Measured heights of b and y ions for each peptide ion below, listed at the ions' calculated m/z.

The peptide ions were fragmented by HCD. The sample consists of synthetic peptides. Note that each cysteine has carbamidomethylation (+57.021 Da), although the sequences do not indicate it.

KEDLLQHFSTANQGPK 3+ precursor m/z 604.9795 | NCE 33
802.405   100 = y8, 949.474   62 = y9, 842.918   38 = y15 2+, 432.732   34 = b7 2+, 727.398   33 = b6
715.373   28 = y7, 543.770   27 = y10 2+, 778.397   27 = y14 2+, 301.187   23 = y3, 244.166   21 = y2
1086.533   20 = y10, 614.326   19 = y6, 864.457   17 = b7, 543.289   14 = y5, 506.267   12 = b8 2+
833.913   12 = b15 2+, 147.113   12 = y1, 785.386   11 = b14 2+, 720.883   11 = y13 2+, 429.246   10 = y4
258.145   9 = b2, 600.306   9 = b10 2+, 373.172   8 = b3, 486.256   7 = b4, 607.799   7 = y11 2+
549.783   5 = b9 2+, 692.846   5 = b12 2+, 664.341   5 = y12 2+, 364.203   3 = b6 2+

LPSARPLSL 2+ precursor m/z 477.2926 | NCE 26
420.751   100 = y8 2+, 743.441   29 = y7, 840.494   16 = y8, 211.144   6 = b2, 411.745   5 = b8 2+
656.409   4 = y6, 219.134   3 = y2, 822.483   2 = b8, 132.102   2 = y1, 525.314   2 = b5
735.451   2 = b7, 429.271   2 = y4, 585.372   1 = y5, 622.367   1 = b6, 311.687   1 = b6 2+
368.229   1 = b7 2+, 298.176   1 = b3, 372.224   1 = y7 2+, 369.213   1 = b4

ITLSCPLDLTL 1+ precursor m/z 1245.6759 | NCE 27
671.397   100 = y6, 900.450   44 = b8, 1013.534   21 = b9, 831.428   19 = y7, 575.286   13 = b5
785.423   10 = b7, 1114.581   10 = b10, 672.339   7 = b6, 415.255   4 = b4, 215.139   4 = b2
918.460   3 = y8, 1132.592   3 = y10

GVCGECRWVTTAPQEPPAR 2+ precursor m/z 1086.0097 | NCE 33
440.262   100 = y4, 1731.758   34 = b15, 794.416   21 = y7, 1067.548   18 = y10, 834.917   17 = y14 2+
1352.696   16 = y12, 1377.604   14 = b12, 175.119   12 = y1, 865.453   9 = y8, 819.324   8 = b7
1166.616   7 = y11, 966.500   7 = y9, 1104.471   5 = b9

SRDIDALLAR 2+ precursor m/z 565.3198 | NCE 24
587.278   100 = b5, 543.361   81 = y5, 886.499   38 = y8, 175.119   25 = y1, 955.521   25 = b9
244.140   18 = b2, 884.484   18 = b8, 359.167   10 = b3, 658.388   7 = y6, 771.472   6 = y7

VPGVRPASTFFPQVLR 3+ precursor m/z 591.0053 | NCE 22
612.383   100 = y5, 306.695   51 = y5 2+, 787.944   42 = y14 2+, 580.317   35 = b11 2+, 836.470   31 = y15 2+
506.782   25 = b10 2+, 380.229   22 = y6 2+, 759.451   19 = y6, 1012.557   16 = b10, 197.128   9 = b2
1159.626   8 = b11, 865.489   7 = b9, 433.248   6 = b9 2+, 515.330   5 = y4, 906.520   4 = y7
453.763   4 = y7 2+, 387.271   2 = y3, 709.899   2 = y12 2+, 692.872   2 = b13 2+, 175.119   2 = y1
764.441   2 = b8, 288.203   1 = y2, 382.724   1 = b8 2+, 628.843   1 = b12 2+, 254.150   1 = b3
504.287   1 = y8 2+, 742.406   1 = b14 2+, 798.948   1 = b15 2+, 509.319   1 = b5, 677.409   1 = b7
353.218   1 = b4, 631.848   1 = y11 2+, 1007.567   1 = y8, 547.803   1 = y9 2+

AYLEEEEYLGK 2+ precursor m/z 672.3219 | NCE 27
235.108   100 = b2, 996.452   91 = y8, 1109.536   83 = y9, 867.409   66 = y7, 204.134   27 = y2
555.272   24 = y9 2+, 348.192   24 = b3, 738.367   23 = y6, 480.282   13 = y4, 317.218   12 = y3
609.324   12 = y5, 477.234   8 = b4, 636.803   6 = y10 2+, 1027.426   3 = b8, 864.362   3 = b7
147.113   3 = y1, 606.277   3 = b5, 735.320   2 = b6, 1140.510   1 = b9, 1272.599   1 = y10
498.730   1 = y8 2+

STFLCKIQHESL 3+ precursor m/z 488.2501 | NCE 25
637.832   100 = y10 2+, 564.298   40 = y9 2+, 507.755   30 = y8 2+, 189.087   28 = b2, 1014.504   9 = y8
688.356   8 = y11 2+, 485.235   8 = y4, 132.102   7 = y1, 854.473   6 = y7, 726.378   5 = y6
219.134   5 = y2, 613.294   4 = y5, 666.324   4 = b11 2+, 622.808   3 = b10 2+, 427.740   2 = y7 2+
110.071   2 = imm. H, 348.177   2 = y3, 336.155   2 = b3, 558.287   1 = b9 2+, 1127.588   1 = y9
449.239   1 = b4

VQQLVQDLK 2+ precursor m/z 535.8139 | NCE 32
843.493   100 = y7, 228.134   78 = b2, 715.435   57 = y6, 602.351   48 = y5, 503.282   40 = y4
260.197   39 = y2, 356.193   23 = b3, 375.224   19 = y3, 147.113   13 = y1, 469.277   11 = b4
971.552   6 = y8, 568.345   1 = b5

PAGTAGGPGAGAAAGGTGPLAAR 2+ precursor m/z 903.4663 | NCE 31
1069.575   100 = y13, 1294.686   92 = y16, 1408.729   69 = y18, 941.516   56 = y11, 799.442   53 = y9
870.479   51 = y10, 1351.708   42 = y17, 647.847   37 = y16 2+, 226.119   33 = b3, 327.166   32 = b4
1479.766   27 = y19, 169.097   26 = b2, 1012.553   26 = y12, 175.119   24 = y1, 398.203   22 = b5
1140.612   20 = y14, 584.352   18 = y6, 737.358   18 = b10, 246.156   18 = y2, 512.246   16 = b7
1197.633   15 = y15, 742.421   15 = y8, 676.357   14 = y17 2+, 527.330   13 = y5, 317.193   13 = y3
936.453   12 = b13, 685.399   10 = y7, 455.225   10 = b6, 819.421   10 = y21 2+, 865.416   9 = b12
794.379   6 = b11, 704.868   5 = y18 2+, 609.299   5 = b8, 1007.490   5 = b14, 666.321   5 = b9
854.940   5 = y22 2+, 1279.603   4 = b18, 740.387   4 = y19 2+, 1637.835   4 = y21, 790.911   3 = y20 2+